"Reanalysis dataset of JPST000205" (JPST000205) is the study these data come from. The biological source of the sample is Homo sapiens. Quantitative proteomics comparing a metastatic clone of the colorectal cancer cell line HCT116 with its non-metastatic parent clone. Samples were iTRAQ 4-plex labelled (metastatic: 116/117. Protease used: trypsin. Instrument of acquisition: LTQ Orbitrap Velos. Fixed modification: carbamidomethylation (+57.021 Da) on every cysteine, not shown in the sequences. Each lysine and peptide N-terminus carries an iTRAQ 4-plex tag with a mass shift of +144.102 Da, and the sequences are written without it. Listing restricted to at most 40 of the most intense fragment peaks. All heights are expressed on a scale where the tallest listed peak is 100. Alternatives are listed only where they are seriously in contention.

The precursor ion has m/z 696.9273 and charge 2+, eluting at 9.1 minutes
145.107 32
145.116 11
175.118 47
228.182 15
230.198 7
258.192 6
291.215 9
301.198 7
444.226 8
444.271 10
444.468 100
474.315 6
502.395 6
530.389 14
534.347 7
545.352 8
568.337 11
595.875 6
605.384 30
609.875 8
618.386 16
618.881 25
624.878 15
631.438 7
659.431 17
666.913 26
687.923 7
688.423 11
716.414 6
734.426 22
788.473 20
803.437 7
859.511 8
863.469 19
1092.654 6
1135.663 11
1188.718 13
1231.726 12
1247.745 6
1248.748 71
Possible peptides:
* LKEEASKR, 0.99
Theoretical neutral mass: 1391.8462 Da
Error: -4.4 ppm
Share of listed intensity explained: 39%
Cleavages seen: 6 of 7
Source protein: Structural maintenance of chromosomes protein 1A (SMC1A, Q14683)
Position in protein: 378-385
Organism: Homo sapiens
Order not shown by the fragments: S6-K7
Labelled peaks:
175.118 y1
230.198 a1
258.192 b1
502.395 a2
530.389 b2
534.347 y3
568.337 y7++
605.384 y4
609.875 b7++
631.438 a3
659.431 b3
687.923 precursor-H2O++
688.423 precursor-NH3++
716.414 y5-H2O
734.426 y5
788.473 b4
859.511 b5
863.469 y6
1135.663 y7